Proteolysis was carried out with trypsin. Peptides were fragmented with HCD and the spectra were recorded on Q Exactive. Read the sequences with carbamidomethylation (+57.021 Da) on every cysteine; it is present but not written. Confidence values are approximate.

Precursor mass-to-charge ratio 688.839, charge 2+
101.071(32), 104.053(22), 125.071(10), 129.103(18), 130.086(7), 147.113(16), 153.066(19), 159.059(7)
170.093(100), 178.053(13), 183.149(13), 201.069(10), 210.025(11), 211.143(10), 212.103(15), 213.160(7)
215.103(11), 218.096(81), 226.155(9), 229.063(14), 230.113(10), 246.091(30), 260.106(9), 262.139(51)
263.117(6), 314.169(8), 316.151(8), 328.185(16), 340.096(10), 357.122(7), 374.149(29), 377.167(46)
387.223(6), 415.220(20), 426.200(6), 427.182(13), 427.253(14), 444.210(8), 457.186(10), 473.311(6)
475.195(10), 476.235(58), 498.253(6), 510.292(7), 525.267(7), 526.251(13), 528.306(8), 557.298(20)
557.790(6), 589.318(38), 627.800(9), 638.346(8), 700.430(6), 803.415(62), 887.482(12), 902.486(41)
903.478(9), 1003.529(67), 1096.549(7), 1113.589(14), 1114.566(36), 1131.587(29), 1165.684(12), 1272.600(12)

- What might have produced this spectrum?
  NMQTVDVIVDDK, 0.99

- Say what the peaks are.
  * 101.071 = imm. Q
* 104.053 = imm. M
* 129.103 = y1-18
* 130.086 = y1-17
* 147.113 = y1
* 212.103 = QT-18 internal
* 213.160 = VI internal
* 215.103 = VD internal
* 218.096 = a2
* 229.063 = b2-17
* 230.113 = QT internal
* 246.091 = b2
* 260.106 = MQ internal
* 262.139 = y2
* 314.169 = VDV internal
* 316.151 = TVD internal
* 328.185 = DVI internal
* 357.122 = b3-17
* 374.149 = b3
* 377.167 = y3
* 415.220 = TVDV internal
* 427.253 = VDVI internal
* 444.210 = QTVD internal
* 457.186 = b4-18
* 475.195 = b4
* 476.235 = y4
* 557.298 = y10-18^2+
* 557.790 = y10-17^2+
* 589.318 = y5
* 803.415 = y7
* 902.486 = y8
* 1003.529 = y9
* 1114.566 = y10-17
* 1131.587 = y10

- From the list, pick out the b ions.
  b2, b3 and b4.